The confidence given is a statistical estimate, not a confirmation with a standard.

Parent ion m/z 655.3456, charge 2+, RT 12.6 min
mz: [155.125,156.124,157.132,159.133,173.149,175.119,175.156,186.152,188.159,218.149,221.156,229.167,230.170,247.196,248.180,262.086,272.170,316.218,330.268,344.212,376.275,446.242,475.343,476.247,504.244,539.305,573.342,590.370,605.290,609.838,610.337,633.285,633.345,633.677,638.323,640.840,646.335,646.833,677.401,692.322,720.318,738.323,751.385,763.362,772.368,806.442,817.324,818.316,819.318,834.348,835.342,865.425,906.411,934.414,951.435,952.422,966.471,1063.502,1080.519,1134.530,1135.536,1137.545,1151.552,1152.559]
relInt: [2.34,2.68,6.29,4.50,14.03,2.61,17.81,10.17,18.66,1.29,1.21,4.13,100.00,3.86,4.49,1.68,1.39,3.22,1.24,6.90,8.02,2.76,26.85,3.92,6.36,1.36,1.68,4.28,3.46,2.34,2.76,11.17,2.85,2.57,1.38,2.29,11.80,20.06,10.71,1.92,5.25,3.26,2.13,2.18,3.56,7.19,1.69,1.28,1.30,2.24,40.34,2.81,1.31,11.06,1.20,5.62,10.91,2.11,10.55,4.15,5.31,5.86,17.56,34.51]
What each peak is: 376.275 y1 +K(tmt) | 475.343 y2 +V | 590.370 y3 +D | 677.401 y4 +S | 806.442 y5 +E | 966.471 y6 +C(cam) | 344.212 b1 +(tmt)-N | 504.244 b2 +C(cam) | 633.285 b3 +E | 720.318 b4 +S | 835.342 b5 +D | 934.414 b6 +V | 573.342 y3-NH3 | 818.316 b5-NH3 | 316.218 a1 | 476.247 a2 | 605.290 a3 | 692.322 a4 | 906.411 a6 | 646.335 parent-H2O(2+) | 646.833 parent-NH3(2+) | 230.170 intact tag | 819.318 b5-NH3 iso1
Suggested sequence: (tmt)-NC(cam)ESDVK(tmt)
Conf.: confident, 99%
Modifications: a TMT 6/10/11-plex tag on the N-terminus, carbamidomethylation on C2 and a TMT 6/10/11-plex tag on K7; Monoisotopic mass: 1308.6749 Da; Error: +1.3 ppm; Matched intensity: 57%; Bonds covered: 6 of 6; Protein match: Golgi apparatus protein 1 (HaLaN_20773, A0A699ZWZ7); Measured neutral mass: 1308.677 Da; Residues the ladder does not order: none

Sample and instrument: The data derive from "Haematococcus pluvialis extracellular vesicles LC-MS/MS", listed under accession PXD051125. Sample conditions: organism: Haematococcus pluvialis; material: extracellular vesicles from culture medium; treatment: high light (350 µmol/m2/s) and sodium acetate (45 mM) stress; extract: exosome protein extraction kit, tryptic peptides; method: TMT labelling, HPLC fractionation, LC-MS/MS. The protease here was trypsin.